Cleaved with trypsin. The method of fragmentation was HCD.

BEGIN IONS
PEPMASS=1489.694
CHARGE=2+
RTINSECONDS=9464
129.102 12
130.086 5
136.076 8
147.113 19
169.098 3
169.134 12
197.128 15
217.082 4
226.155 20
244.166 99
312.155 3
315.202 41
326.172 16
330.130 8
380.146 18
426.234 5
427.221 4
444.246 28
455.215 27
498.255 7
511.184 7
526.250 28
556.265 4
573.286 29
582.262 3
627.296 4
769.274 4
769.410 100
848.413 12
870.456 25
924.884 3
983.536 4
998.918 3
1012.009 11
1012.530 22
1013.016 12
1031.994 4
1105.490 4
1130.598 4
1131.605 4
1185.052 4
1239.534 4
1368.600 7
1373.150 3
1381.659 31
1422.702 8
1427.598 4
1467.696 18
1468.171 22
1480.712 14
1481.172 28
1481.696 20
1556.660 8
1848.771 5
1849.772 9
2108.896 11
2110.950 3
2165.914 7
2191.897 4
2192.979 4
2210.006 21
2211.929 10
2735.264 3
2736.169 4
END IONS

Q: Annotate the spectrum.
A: 147.11 = y1, 244.17 = y2, 315.20 = y3, 444.25 = y4, 573.29 = y5, 769.41 = y7, 870.46 = y8, 983.54 = y9, 1130.60 = y10, 1422.70 = y12, 1185.05 = y21(2+), 1381.66 = y24(2+), 217.08 = b2, 380.15 = b3, 511.18 = b4, 1427.60 = b13, 1556.66 = b14, 1848.77 = b16, 924.88 = b16(2+), 2108.90 = b18, 2210.01 = b19, 1105.49 = b19(2+), 2735.26 = b24, 129.10 = y1-18, 130.09 = y1-17, 226.16 = y2-18, 426.23 = y4-18, 427.22 = y4-17, 556.27 = y5-17, 1373.15 = y24-17(2+), 2192.98 = b19-17, 1480.71 = p-18(2+), 1481.17 = p-17(2+), 169.10 = int AP, 169.13 = int PV-28, 197.13 = int PV, 326.17 = int PVE, 330.13 = int AEE, 455.22 = int PVEE, 526.25 = int PVEEA, 136.08 = imm(Y), 1131.61 = y10 13C, 1849.77 = b16 13C

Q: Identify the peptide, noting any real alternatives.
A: TDYMVGSYGPRAEEYEFLTPVEEAPK, 0.99

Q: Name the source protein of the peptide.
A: Rho GDP-dissociation inhibitor 1 (ARHGDIA, P52565), residues 142 to 167.

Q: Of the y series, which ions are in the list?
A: y1, y2, y3, y4, y5, y7, y8, y9, y10, y12, y21 and y24.

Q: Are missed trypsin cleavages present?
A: 1 left uncut: after R11.